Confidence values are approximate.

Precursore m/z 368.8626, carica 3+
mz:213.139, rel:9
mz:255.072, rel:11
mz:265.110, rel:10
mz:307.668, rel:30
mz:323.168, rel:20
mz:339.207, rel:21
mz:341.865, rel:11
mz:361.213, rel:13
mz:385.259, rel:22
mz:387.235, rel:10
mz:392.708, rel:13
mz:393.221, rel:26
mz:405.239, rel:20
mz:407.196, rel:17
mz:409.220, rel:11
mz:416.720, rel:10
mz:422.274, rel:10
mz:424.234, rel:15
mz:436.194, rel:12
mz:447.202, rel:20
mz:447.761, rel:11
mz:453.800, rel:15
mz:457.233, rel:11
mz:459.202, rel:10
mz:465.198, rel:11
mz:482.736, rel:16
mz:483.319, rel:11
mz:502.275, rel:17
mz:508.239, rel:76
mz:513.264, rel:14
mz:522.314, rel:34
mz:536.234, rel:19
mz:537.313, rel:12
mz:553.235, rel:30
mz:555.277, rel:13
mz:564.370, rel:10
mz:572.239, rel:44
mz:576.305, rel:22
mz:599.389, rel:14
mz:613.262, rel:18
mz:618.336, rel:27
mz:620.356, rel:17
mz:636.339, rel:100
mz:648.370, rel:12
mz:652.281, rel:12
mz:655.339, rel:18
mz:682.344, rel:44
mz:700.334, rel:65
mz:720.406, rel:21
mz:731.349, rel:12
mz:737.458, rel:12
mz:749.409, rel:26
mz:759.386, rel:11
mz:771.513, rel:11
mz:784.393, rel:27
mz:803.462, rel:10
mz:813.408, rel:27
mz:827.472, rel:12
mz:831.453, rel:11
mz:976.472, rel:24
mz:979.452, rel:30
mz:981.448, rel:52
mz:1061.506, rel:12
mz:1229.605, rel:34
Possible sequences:
1) KYIKDYM[+15.9949]K 90%
Modified residues: oxidation on M7; Formula: C51H81N11O14S; Calculated monoisotopic mass: 1103.5685 Da; Precursor mass error: -2.3 ppm; Intensity explained: 19%; Backbone bonds with an ion: 5 of 7; Precursor neutral mass: 1103.566 Da; Order not shown by the fragments: Y6-K8
Matched peaks:
mz:213.139, rel:9, id:?
mz:255.072, rel:11, id:?
mz:265.110, rel:10, id:?
mz:307.668, rel:30, id:?
mz:323.168, rel:20, id:?
mz:339.207, rel:21, id:?
mz:341.865, rel:11, id:?
mz:361.213, rel:13, id:?
mz:385.259, rel:22, id:?
mz:387.235, rel:10, id:b3-H2O
mz:392.708, rel:13, id:?
mz:393.221, rel:26, id:?
mz:405.239, rel:20, id:?
mz:407.196, rel:17, id:?
mz:409.220, rel:11, id:?
mz:416.720, rel:10, id:?
mz:422.274, rel:10, id:?
mz:424.234, rel:15, id:?
mz:436.194, rel:12, id:?
mz:447.202, rel:20, id:?
mz:447.761, rel:11, id:?
mz:453.800, rel:15, id:?
mz:457.233, rel:11, id:?
mz:459.202, rel:10, id:?
mz:465.198, rel:11, id:?
mz:482.736, rel:16, id:?
mz:483.319, rel:11, id:?
mz:502.275, rel:17, id:?
mz:508.239, rel:76, id:y4-CH4SO
mz:513.264, rel:14, id:?
mz:522.314, rel:34, id:?
mz:536.234, rel:19, id:?
mz:537.313, rel:12, id:?
mz:553.235, rel:30, id:?
mz:555.277, rel:13, id:?
mz:564.370, rel:10, id:?
mz:572.239, rel:44, id:y4
mz:576.305, rel:22, id:?
mz:599.389, rel:14, id:?
mz:613.262, rel:18, id:?
mz:618.336, rel:27, id:?
mz:620.356, rel:17, id:?
mz:636.339, rel:100, id:?
mz:648.370, rel:12, id:b5
mz:652.281, rel:12, id:?
mz:655.339, rel:18, id:?
mz:682.344, rel:44, id:?
mz:700.334, rel:65, id:y5
mz:720.406, rel:21, id:?
mz:731.349, rel:12, id:?
mz:737.458, rel:12, id:?
mz:749.409, rel:26, id:?
mz:759.386, rel:11, id:?
mz:771.513, rel:11, id:?
mz:784.393, rel:27, id:?
mz:803.462, rel:10, id:?
mz:813.408, rel:27, id:y6
mz:827.472, rel:12, id:?
mz:831.453, rel:11, id:?
mz:976.472, rel:24, id:y7
mz:979.452, rel:30, id:?
mz:981.448, rel:52, id:?
mz:1061.506, rel:12, id:?
mz:1229.605, rel:34, id:?

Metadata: organism=Homo sapiens. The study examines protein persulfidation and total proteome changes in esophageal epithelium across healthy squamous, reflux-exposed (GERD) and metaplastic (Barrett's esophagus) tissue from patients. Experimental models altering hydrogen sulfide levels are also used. Experimental condition: material: esophageal biopsy. Enzyme: trypsin. Instrument = timsTOF Pro 2.